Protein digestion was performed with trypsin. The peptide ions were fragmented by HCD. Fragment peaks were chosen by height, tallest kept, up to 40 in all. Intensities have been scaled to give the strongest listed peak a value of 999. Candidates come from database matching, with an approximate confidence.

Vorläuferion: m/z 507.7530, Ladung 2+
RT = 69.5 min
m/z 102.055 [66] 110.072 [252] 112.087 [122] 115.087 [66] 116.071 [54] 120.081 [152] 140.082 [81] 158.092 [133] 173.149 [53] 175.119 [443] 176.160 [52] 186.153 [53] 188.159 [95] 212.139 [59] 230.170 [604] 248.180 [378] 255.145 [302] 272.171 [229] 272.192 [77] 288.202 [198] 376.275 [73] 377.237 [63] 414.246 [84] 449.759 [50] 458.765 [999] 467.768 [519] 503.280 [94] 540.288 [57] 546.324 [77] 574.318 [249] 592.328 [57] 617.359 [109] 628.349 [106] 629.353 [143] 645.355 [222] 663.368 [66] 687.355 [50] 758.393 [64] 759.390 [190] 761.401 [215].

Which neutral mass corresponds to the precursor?
Computed: 1013.491 Da. Method: (m/z − 1.00728) × 2.

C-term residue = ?
Residue: arginine (R).

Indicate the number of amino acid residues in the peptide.
Length: 7 residues.

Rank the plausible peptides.
(+229.16)-FGS(+79.97)AAPR, probability 99%

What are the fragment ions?
175.12 [y1 +R], 272.17 [y2 +P], 414.25 [y4 +AA], 377.24 [b1 +(+229.16)-F], 158.09 [y1-17], 255.15 [y2-17], 540.29 [y6-98], 503.28 [b3-98], 574.32 [b4-98], 645.36 [b5-98], 458.77 [p-98^2], 112.09 [imm R-17], 120.08 [imm F], 230.17 [intact tag]

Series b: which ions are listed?
b1.

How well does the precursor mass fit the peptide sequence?
Error +1.6 ppm vs. calculated m/z 507.7522.